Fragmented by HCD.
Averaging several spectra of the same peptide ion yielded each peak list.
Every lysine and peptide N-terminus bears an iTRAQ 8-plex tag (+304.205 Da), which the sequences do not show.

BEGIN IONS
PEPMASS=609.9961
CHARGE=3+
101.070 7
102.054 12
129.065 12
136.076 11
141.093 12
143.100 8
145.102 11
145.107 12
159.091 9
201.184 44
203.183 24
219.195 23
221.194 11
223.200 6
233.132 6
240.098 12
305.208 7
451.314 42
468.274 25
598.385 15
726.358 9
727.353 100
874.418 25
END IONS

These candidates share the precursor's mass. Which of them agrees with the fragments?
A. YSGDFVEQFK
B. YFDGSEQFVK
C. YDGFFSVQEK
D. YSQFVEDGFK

Choice A (YSGDFVEQFK). Matches among the b and y ions: 5 for A, 3 for B, 2 for C and 3 for D.

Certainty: 0.99
Fragment ions:
451.314 y1
598.385 y2
468.274 b1
727.353 b4
874.418 b5
101.070 Q immonium
102.054 E immonium
136.076 Y immonium
305.208 whole tag